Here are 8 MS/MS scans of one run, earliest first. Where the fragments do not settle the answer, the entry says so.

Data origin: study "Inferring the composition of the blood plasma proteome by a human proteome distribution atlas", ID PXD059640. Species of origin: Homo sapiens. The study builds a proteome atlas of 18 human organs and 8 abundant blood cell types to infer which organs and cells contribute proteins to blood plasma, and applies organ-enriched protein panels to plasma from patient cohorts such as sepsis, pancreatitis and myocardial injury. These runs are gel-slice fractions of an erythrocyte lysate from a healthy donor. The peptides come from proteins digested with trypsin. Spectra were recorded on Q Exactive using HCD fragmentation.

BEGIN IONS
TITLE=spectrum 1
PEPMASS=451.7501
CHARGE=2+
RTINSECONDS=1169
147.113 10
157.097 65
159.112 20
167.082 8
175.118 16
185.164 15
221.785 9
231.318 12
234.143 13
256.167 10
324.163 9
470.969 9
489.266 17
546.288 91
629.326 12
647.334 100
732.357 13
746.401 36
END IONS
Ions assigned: y1 at 147.113; y2 at 234.143; y5 at 489.266; y6 at 546.288; y7 at 647.334; y8 at 746.401; b2 at 157.097; b3 at 256.167; y7-H2O at 629.326
Sequence: GVVTGPSASK
Conf.: 99%
Could also be: -

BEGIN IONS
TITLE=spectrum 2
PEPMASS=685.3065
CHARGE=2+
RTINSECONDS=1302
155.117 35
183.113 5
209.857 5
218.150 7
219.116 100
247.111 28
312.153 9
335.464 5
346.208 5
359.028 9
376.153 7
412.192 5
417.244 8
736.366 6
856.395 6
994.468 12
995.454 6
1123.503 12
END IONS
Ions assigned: y2 at 218.150; y3 at 346.208; y4 at 417.244; y7 at 736.366; y11 at 994.468; y12 at 1123.503; b2 at 247.111; b3 at 376.153; b2-CH4SO at 183.113; b3-CH4SO at 312.153; a2 at 219.116
Sequence: M(ox)VEGGGSSTMAQAK
Conf.: 90%
Could also be: -

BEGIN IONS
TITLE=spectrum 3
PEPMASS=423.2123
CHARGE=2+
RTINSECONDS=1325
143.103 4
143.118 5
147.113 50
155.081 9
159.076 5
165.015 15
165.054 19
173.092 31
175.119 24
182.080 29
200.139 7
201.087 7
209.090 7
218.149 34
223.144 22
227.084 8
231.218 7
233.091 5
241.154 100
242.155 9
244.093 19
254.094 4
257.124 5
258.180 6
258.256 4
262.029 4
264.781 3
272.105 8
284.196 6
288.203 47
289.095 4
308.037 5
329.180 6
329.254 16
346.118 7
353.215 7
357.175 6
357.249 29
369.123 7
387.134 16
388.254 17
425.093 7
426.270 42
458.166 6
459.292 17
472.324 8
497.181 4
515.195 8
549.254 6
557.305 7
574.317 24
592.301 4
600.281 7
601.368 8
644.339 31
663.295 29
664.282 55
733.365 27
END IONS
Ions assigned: y1 at 147.113; y2 at 218.149; y4 at 388.254; y5 at 459.292; y6 at 574.317; b2 at 272.105; b3 at 387.134; b4 at 458.166; b5 at 515.195; y2-H2O at 200.139; b2-H2O at 254.094; b3-H2O at 369.123; b5-H2O at 497.181; internal DAG at 244.093; internal DAGL at 357.175
Sequence: C(pyrocam)KDAGLAK
Conf.: 75%
Could also be: -

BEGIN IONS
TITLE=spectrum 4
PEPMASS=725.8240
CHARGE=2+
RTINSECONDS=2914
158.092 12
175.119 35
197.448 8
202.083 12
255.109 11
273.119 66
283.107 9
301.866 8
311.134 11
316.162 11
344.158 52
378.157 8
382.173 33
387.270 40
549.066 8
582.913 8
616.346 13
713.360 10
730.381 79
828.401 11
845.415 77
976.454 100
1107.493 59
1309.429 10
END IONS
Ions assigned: y1 at 175.119; y3 at 387.270; y5 at 616.346; y6 at 730.381; y7 at 845.415; y8 at 976.454; y9 at 1107.493; b3 at 273.119; b4 at 344.158; y1-NH3 at 158.092; y6-NH3 at 713.360; b3-H2O at 255.109; a4 at 316.162; internal SN at 202.083
Sequence: ASNAMMN(deam)NNDLVR
Conf.: 98%
Could also be: -

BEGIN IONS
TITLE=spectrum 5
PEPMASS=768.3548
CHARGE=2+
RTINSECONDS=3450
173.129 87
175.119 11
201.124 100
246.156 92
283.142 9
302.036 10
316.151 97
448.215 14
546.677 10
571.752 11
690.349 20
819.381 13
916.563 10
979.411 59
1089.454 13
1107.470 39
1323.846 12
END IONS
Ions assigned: y1 at 175.119; y2 at 246.156; y4 at 448.215; y6 at 690.349; y7 at 819.381; y8 at 979.411; y9 at 1107.470; b2 at 201.124; b3 at 316.151; y9-H2O at 1089.454; a2 at 173.129
Sequence: SLDIQC(cam)EELSDAR
Conf.: 99%
Could also be: -

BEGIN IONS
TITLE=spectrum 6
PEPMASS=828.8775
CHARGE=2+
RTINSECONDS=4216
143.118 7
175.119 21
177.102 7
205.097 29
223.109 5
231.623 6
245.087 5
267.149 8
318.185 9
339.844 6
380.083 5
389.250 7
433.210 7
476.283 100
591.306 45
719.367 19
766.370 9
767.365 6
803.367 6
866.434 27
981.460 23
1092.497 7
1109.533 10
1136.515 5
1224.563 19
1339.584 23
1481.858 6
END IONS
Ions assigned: y1 at 175.119; y3 at 389.250; y4 at 476.283; y5 at 591.306; y6 at 719.367; y7 at 866.434; y8 at 981.460; y9 at 1109.533; y10 at 1224.563; y11 at 1339.584; b2 at 205.097; b3 at 318.185; b4 at 433.210; y9-NH3 at 1092.497; a2 at 177.102
Sequence: FGIDDQDFQN(deam)SLTR
Conf.: 98%
Could also be: -

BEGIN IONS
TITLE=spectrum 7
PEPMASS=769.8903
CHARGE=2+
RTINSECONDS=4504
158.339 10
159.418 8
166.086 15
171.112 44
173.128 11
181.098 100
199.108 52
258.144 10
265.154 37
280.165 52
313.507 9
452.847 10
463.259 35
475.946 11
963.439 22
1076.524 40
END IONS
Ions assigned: y1 at 166.086; y2 at 265.154; y4 at 463.259; b9 at 963.439; b10 at 1076.524
Sequence: IKAEYEGDGIPTVF
Conf.: 90%
Could also be: -

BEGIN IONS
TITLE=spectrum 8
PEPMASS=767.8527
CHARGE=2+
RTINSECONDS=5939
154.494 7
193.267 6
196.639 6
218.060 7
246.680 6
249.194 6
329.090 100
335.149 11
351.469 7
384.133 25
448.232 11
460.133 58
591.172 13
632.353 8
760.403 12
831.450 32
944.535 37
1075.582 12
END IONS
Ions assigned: y2 at 335.149; y3 at 448.232; y5 at 632.353; y6 at 760.403; y7 at 831.450; y8 at 944.535; y9 at 1075.582; b2 at 218.060; b3 at 329.090; b4 at 460.133; b5 at 591.172
Sequence: C(cam)GQ(-nh3)MMLAQALIC(cam)R
Conf.: 75%
Could also be: -